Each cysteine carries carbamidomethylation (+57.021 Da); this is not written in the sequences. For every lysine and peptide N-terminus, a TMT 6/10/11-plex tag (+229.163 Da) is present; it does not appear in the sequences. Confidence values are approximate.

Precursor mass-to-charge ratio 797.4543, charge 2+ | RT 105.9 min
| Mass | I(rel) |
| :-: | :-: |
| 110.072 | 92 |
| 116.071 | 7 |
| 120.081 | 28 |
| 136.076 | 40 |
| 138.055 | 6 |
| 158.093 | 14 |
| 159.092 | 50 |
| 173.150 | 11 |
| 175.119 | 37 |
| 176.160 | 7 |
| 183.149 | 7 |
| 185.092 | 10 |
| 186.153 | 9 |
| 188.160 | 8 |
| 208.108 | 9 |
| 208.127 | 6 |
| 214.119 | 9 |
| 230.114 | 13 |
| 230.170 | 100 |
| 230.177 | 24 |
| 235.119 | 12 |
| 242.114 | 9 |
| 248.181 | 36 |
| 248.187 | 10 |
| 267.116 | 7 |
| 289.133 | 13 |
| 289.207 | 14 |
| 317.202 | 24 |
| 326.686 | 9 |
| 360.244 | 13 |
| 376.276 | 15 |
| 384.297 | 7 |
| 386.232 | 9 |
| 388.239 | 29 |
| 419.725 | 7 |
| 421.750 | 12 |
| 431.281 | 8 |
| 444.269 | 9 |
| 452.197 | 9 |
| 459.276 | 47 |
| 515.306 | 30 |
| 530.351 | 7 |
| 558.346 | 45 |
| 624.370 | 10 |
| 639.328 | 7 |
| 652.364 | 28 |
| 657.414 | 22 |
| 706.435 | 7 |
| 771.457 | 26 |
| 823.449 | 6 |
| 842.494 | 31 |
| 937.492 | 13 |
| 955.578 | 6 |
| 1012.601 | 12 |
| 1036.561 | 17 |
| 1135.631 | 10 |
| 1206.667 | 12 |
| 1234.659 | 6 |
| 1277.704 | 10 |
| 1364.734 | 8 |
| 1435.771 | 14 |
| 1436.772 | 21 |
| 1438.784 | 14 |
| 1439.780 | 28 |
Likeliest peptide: SAAVVNAIGLYMR
Match confidence: very high
Modifications: only the fixed ones; Monoisotopic mass: 1592.8911 Da; Precursor error: +1.8 ppm; Share of listed intensity explained: 48%; Bond coverage: 10 of 12; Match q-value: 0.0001; From protein: Rho guanine nucleotide exchange factor 1 (ARHGEF1, Q92888); Protein's organism: Homo sapiens; Measured neutral mass: 1592.894 Da
Peaks accounted for: 136.076: Imm-Y, 158.093: y1-NH3+, 175.119: y1+, 230.170: whole tag, 289.133: y2-NH3+, 289.207: a1+, 317.202: b1+, 360.244: a2+, 388.239: b2+, 431.281: a3+, 452.197: y3-NH3+, 459.276: b3+, 530.351: a4+, 558.346: b4+, 639.328: y5+, 657.414: b5+, 771.457: b6+, 823.449: y7+, 842.494: b7+, 937.492: y8+, 955.578: b8+, 1012.601: b9+, 1036.561: y9+, 1135.631: y10+, 1206.667: y11+, 1277.704: y12+

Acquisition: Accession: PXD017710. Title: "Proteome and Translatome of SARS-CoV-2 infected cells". Sample from Homo sapiens. The sample: run type: fraction series; material: cells; fraction: 8. The digestion used trypsin. Mass spectrometer Q Exactive HF, fragmentation HCD.